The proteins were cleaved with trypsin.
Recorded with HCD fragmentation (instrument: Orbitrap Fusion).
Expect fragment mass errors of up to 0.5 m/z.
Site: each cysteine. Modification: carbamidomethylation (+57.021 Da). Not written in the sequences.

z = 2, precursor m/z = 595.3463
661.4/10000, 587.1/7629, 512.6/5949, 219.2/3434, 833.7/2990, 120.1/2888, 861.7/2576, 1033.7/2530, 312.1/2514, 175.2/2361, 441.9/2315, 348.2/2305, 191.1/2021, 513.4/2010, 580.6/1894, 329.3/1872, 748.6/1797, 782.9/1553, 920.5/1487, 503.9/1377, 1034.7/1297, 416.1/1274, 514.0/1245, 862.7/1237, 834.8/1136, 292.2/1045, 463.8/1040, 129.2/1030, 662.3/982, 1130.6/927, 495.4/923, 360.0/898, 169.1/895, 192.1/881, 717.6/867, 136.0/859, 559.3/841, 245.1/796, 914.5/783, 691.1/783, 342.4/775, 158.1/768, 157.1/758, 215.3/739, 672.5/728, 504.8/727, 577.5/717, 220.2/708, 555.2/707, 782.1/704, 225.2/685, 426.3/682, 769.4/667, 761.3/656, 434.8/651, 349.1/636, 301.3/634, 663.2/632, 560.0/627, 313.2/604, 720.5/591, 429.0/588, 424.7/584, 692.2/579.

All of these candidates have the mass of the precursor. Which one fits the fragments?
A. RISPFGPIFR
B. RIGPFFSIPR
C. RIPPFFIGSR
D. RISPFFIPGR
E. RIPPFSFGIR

D (RISPFFIPGR). Matched ions (b and y): 7 for A, 5 for B, 4 for C, 9 for D and 4 for E.

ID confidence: 99%
Matched peaks: 120.1: Imm-F; 129.2: a1; 158.1: y1-NH3; 175.2: y1; 215.3: y2-NH3; 329.3: y3 or a3; 426.3: a4; 720.5: a6; 748.6: b6; 833.7: y7; 834.8: y7 isotope; 861.7: b7; 862.7: b7 isotope; 920.5: y8; 1033.7: y9; 1034.7: y9 isotope